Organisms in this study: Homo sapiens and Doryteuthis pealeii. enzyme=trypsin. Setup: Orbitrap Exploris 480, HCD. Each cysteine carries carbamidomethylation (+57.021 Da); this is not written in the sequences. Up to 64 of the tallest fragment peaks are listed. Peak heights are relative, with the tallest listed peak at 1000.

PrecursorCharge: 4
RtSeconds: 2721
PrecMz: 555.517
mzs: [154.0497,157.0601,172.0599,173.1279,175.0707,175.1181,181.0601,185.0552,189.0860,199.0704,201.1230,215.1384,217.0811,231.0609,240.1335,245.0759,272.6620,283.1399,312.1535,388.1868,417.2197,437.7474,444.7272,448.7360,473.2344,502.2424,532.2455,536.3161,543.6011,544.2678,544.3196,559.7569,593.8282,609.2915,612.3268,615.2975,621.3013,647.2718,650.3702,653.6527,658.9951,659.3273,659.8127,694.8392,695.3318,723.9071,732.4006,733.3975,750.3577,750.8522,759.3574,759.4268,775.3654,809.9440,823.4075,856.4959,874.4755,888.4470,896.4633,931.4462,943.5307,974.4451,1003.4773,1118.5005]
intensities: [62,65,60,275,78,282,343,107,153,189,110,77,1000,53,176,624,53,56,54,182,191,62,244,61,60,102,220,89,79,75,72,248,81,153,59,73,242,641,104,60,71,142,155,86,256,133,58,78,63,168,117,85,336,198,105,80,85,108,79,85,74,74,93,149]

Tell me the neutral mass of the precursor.
It is 2218.039 Da, since (m/z − 1.00728) × 4 gives that value.

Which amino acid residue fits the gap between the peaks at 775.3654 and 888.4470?
Gap of 113.0816 observed, consistent with residue mass 113.0841 for leucine or isoleucine (L/I).

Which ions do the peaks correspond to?
m/z 175.12: y1 +R
m/z 417.22: y3 +NQ
m/z 532.25: y4 +D
m/z 647.27: y5 +D
m/z 775.37: y6 +K
m/z 388.19: y6^2
m/z 888.45: y7 +L
m/z 444.73: y7^2
m/z 1003.48: y8 +N[+0.9840]
m/z 502.24: y8^2
m/z 1118.50: y9 +D
m/z 559.76: y9^2
m/z 609.29: y10^2 +V
m/z 659.81: y11^2 +T
m/z 695.33: y12^2 +A
m/z 759.36: y13^2 +Q
m/z 823.41: y14^2 +K
m/z 931.45: y16^2 +SE
m/z 621.30: y16^3
m/z 659.00: y17^3 +I
m/z 245.08: b2 +DE
m/z 750.36: y13-H2O^2
m/z 750.85: y13-NH3^2
m/z 217.08: a2
m/z 173.13: internal IS-CO
m/z 201.12: internal IS
m/z 231.06: internal DN[+0.9840]
m/z 473.23: internal SEKQ
m/z 659.33: y17^3+i

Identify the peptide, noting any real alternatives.
DEISEKQATVDN[+0.9840]LKDDNQR (high, 99%)

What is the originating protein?
Kinesin heavy chain (P21613, Doryteuthis pealeii), residues 719 to 737.

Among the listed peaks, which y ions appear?
y1, y3, y4, y5, y6, y7, y8, y9, y10, y11, y12, y13, y14, y16 and y17.